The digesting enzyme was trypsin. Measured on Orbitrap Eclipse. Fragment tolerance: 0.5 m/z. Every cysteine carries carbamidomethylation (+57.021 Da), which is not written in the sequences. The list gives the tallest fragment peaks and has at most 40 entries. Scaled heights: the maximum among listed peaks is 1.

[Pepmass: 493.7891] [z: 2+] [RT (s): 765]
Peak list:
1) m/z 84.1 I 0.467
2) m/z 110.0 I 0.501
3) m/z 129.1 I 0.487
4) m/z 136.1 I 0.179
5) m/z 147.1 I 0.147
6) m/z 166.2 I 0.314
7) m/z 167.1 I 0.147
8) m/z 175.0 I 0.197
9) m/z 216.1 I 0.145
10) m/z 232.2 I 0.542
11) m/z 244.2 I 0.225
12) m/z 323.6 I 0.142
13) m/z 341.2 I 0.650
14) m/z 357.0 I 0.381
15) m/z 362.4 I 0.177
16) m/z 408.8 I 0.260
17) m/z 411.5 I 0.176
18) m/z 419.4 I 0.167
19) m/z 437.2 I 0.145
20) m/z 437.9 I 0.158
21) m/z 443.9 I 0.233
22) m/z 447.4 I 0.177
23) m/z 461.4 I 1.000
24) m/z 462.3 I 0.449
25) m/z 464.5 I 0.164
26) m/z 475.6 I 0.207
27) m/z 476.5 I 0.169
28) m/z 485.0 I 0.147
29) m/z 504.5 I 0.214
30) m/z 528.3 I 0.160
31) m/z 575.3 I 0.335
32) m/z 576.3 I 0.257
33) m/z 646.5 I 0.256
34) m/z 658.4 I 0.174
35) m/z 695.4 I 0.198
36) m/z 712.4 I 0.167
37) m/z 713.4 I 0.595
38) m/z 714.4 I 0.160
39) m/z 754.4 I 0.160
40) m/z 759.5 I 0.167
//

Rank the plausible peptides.
KVIM[Oxidation]SAPPK
Posterior probability: 0.99

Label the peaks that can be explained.
129.1 y1-H2O; 147.1 y1; 244.2 y2; 341.2 y3; 485.0 precursor-H2O++; 575.3 b5; 646.5 b6 or y6; 759.5 y7

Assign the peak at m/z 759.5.
Ion y7 is the peak at m/z 759.5: the last 7 residues (IMSAPPK), charge 1+.

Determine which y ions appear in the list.
y1, y2, y3 and y7.